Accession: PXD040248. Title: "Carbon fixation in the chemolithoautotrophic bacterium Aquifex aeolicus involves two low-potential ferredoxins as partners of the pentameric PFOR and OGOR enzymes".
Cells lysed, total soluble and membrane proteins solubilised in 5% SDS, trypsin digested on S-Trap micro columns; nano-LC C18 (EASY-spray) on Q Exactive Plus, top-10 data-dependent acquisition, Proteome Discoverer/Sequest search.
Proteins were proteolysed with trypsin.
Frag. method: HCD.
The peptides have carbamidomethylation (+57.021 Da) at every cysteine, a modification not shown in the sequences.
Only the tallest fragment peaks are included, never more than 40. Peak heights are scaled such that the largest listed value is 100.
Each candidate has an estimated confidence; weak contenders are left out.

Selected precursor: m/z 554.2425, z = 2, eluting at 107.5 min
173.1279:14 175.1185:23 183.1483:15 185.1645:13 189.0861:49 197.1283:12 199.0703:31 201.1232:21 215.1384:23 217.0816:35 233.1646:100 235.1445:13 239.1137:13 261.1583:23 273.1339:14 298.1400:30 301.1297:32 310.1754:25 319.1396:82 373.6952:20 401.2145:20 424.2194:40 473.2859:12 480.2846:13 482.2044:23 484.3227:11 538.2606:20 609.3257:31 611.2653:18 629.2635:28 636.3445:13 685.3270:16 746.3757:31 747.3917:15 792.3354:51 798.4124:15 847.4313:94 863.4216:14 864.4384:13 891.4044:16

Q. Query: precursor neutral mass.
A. It is 1106.470 Da, since (m/z − 1.00728) × 2 gives that value.

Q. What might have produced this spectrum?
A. DTVYFYHY
Confidence in the match: 0.99

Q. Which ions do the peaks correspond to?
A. 189.0861 = a2, 199.0703 = b2-H2O, 217.0816 = b2, 298.1400 = b3-H2O, 301.1297 = y2-H2O, 319.1396 = y2, 482.2044 = y3, 611.2653 = y4-H2O, 792.3354 = y5, 891.4044 = y6

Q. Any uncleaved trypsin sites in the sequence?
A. The peptide contains none.

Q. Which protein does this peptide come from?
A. Succinyl-CoA ligase alpha subunit (sucD1, O67729), residues 135 to 142.